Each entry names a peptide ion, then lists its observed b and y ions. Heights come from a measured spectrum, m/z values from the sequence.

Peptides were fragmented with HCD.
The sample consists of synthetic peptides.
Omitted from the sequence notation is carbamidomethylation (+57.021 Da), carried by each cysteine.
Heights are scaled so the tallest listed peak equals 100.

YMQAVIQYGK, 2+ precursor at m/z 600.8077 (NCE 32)
147.113 12 y1
204.134 31 y2
295.111 43 b2
304.674 2 y5²⁺
354.208 1 y6²⁺
367.198 78 y3
423.170 37 b3
453.756 4 y8²⁺
494.207 20 b4
495.256 56 y4
519.276 6 y9²⁺
593.275 5 b5
608.340 84 y5
706.359 2 b6
707.409 58 y6
778.446 100 y7
834.418 1 b7
906.504 74 y8
1037.545 14 y9

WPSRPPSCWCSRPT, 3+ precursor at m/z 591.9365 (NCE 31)
217.118 2 y2
284.139 1 b2
310.645 1 y5²⁺
373.219 1 y3
403.684 1 y6²⁺
460.251 3 y4
484.724 1 b8²⁺
620.282 6 y5
624.268 4 y10²⁺
702.319 4 y11²⁺
745.835 14 y12²⁺
779.346 1 b12²⁺
794.361 100 y13²⁺
806.361 3 y6
966.392 1 y7
968.441 1 b8
1053.424 1 y8
1247.530 4 y10

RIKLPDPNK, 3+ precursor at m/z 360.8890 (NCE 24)
147.113 8 y1
179.608 1 y3²⁺
199.647 3 b3²⁺
256.189 57 b4²⁺
261.156 6 y2
270.192 6 b2
285.648 84 y5²⁺
304.716 10 b5²⁺
342.190 6 y6²⁺
358.208 100 y3
362.229 87 b6²⁺
398.287 57 b3
410.756 4 b7²⁺
467.777 13 b8²⁺
473.235 15 y4
511.371 46 b4
570.288 75 y5
683.372 3 y6
723.451 9 b6

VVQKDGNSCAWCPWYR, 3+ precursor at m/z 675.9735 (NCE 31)
175.119 14 y1
199.144 19 b2
311.161 10 y4²⁺
327.203 3 b3
338.182 4 y2
391.176 8 y5²⁺
414.714 2 b8²⁺
524.262 9 y3
621.314 100 y4
623.288 2 b11²⁺
741.389 3 b7
781.345 70 y5
914.388 7 y14²⁺
967.424 50 y6
1038.461 22 y7
1059.489 12 b10

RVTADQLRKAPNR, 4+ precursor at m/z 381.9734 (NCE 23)
175.119 9 y1
179.116 1 b3²⁺
193.611 73 y3²⁺
229.130 18 y4²⁺
247.821 1 y6³⁺
256.177 26 b2
272.148 4 b5²⁺
285.515 3 y7³⁺
289.162 13 y2
293.177 2 y5²⁺
328.202 100 y8³⁺
336.177 2 b6²⁺
356.881 1 b9³⁺
357.224 35 b3
366.544 20 y9³⁺
371.228 47 y6²⁺
380.560 42 b10³⁺
386.215 60 y3
390.223 7 y10³⁺
412.911 4 b11³⁺
423.906 3 y11³⁺
427.770 41 y7²⁺
428.262 40 b4
450.925 2 b12³⁺
456.928 7 y12³⁺
457.252 10 y4
470.770 3 b8²⁺
491.799 32 y8²⁺
534.817 25 b9²⁺
543.289 34 b5
549.312 41 y9²⁺
570.336 15 b10²⁺
584.831 16 y10²⁺
585.347 9 y5
635.355 5 y11²⁺
671.347 3 b6
684.889 1 y12²⁺

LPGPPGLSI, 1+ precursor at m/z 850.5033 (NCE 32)
211.144 5 b2
219.134 1 y2
268.166 9 b3
332.218 1 y3
365.218 20 b4
462.271 1 b5
486.292 19 y5
519.293 22 b6
583.345 100 y6
632.377 14 b7
640.366 25 y7
719.409 7 b8
737.419 45 y8

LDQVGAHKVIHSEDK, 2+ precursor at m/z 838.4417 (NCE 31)
229.118 19 b2
262.140 32 y2
357.177 99 b3
478.214 76 y4
615.273 69 y5
660.357 32 y12²⁺
707.875 45 b13²⁺
721.363 34 b7
724.386 67 y13²⁺
728.357 63 y6
765.389 92 b14²⁺
781.900 32 y14²⁺
827.426 42 y7
849.458 30 b8
948.526 32 b9
955.521 30 y8
1061.610 46 b10
1092.580 70 y9
1198.669 72 b11
1220.638 100 y11
1319.707 20 y12

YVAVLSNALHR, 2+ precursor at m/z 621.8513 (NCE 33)
175.119 26 y1
263.139 100 b2
305.675 1 y5²⁺
312.178 14 y2
334.176 93 b3
349.191 4 y6²⁺
405.733 15 y7²⁺
425.262 8 y3
433.245 13 b4
455.267 10 y8²⁺
490.785 20 y9²⁺
496.299 9 y4
540.320 6 y10²⁺
546.329 1 b5
610.342 18 y5
697.374 77 y6
810.458 96 y7
818.441 1 b8
909.526 36 y8
980.564 96 y9
1079.632 4 y10

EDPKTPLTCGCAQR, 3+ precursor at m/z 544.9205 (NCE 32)
175.119 15 y1
245.077 13 b2
267.626 5 y4²⁺
296.137 2 y5²⁺
303.178 9 y2
334.666 2 b6²⁺
374.215 24 y3
376.152 19 y6²⁺
426.676 6 y7²⁺
441.732 1 b8²⁺
470.225 1 b4
531.745 8 y9²⁺
534.245 23 y4
550.258 1 b10²⁺
571.272 10 b5
582.268 4 y10²⁺
591.267 100 y5
646.316 1 y11²⁺
668.325 3 b6
694.842 14 y12²⁺
751.297 68 y6
781.409 6 b7
852.345 39 y7
882.457 2 b8
965.429 3 y8
1062.482 19 y9
1163.530 7 y10

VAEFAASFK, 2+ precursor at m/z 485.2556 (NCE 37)
147.113 65 y1
171.113 100 b2
294.181 48 y2
300.155 15 b3
381.213 79 y3
452.250 54 y4
523.287 53 y5
670.356 50 y6
799.398 44 y7
870.436 43 y8

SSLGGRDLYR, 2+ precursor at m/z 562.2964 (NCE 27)
175.071 12 b2
175.119 56 y1
338.182 7 y2
418.722 5 y7²⁺
451.266 100 y3
475.264 13 y8²⁺
518.780 2 y9²⁺
558.299 8 b6
566.293 11 y4
673.326 91 b7
786.410 12 b8
836.437 2 y7
949.474 46 b9